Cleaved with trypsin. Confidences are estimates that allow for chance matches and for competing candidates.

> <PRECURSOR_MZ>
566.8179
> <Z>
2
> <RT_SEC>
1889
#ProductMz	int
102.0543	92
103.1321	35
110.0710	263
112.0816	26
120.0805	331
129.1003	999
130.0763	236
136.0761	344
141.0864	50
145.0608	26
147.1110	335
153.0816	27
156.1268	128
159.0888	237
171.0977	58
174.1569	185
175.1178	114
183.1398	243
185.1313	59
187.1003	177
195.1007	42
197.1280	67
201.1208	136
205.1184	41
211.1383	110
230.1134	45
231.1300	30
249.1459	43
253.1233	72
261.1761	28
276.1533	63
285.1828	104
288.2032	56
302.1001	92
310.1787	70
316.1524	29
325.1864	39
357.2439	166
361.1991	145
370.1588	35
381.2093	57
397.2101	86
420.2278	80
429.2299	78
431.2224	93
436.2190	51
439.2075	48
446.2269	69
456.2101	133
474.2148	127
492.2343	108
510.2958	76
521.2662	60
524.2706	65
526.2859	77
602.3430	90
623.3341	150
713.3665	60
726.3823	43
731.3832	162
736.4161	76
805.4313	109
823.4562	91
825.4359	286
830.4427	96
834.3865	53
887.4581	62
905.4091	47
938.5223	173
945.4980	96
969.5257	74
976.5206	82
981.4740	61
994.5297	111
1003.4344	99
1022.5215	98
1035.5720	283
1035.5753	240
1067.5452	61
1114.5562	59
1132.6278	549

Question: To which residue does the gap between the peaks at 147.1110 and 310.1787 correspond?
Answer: Between the peaks lies a gap of 163.0677, matching tyrosine (Y), for which the residue mass is 163.0633.

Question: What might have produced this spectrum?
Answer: PPLSEVISYK (secure, 99%)

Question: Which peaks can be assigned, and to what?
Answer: p = 1132.6278 | Y immonium = 136.0761 | y_1 = 147.1110 | y_7 = 825.4359 | y_9 = 1035.5720 | y_8 = 938.5223 | b_6 = 623.3341 | y_6-NH3²⁺ = 361.1991 | b_8-H2O = 805.4313 | E immonium = 102.0543 | b_8 = 823.4562 | y_3 = 397.2101 | internal PLSEV = 526.2859 | y_4 = 510.2958 | b_7 = 736.4161 | y_2 = 310.1787 | b_5 = 524.2706 | internal SEV = 316.1524